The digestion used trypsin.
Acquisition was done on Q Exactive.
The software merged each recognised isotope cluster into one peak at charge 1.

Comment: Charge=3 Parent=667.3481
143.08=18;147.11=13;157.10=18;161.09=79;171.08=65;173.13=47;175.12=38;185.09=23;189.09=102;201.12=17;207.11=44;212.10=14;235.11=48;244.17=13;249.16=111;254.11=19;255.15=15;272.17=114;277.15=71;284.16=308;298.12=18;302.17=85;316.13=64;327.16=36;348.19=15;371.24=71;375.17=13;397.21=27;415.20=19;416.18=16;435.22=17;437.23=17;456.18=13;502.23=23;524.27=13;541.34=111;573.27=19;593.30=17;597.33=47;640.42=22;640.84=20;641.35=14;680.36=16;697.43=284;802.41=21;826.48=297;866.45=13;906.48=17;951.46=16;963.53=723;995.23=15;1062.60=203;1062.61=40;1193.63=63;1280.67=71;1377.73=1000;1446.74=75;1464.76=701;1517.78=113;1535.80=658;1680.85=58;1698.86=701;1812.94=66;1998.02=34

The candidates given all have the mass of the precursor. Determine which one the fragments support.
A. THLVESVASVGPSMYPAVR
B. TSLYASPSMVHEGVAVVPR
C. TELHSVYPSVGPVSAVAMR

Which one? B, TSLYASPSMVHEGVAVVPR.

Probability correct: 0.99
Peak annotations:
175.12 y(1)
272.17 y(2)
371.24 y(3)
541.34 y(5)
640.42 y(6)
697.43 y(7)
826.48 y(8)
963.53 y(9)
1062.61 y(10)
597.33 y(11)²⁺
1280.67 y(12)
640.84 y(12)²⁺
1377.73 y(13)
1464.76 y(14)
1535.80 y(15)
1698.86 y(16)
906.48 y(17)²⁺
189.09 b(2)
302.17 b(3)
255.15 y(2)-NH3
680.36 y(13)-H2O²⁺
1446.74 y(14)-H2O
1517.78 y(15)-H2O
1680.85 y(16)-H2O
171.08 b(2)-H2O
284.16 b(3)-H2O
161.09 a(2)
157.10 internal GV
173.13 internal SL-CO
185.09 internal SP
201.12 internal SL
207.11 internal YA-CO
235.11 internal YA
249.16 internal LY-CO
277.15 internal LY
298.12 internal PSM-H2O
316.13 internal PSM
348.19 internal LYA
415.20 internal PSMV
435.22 internal SLYA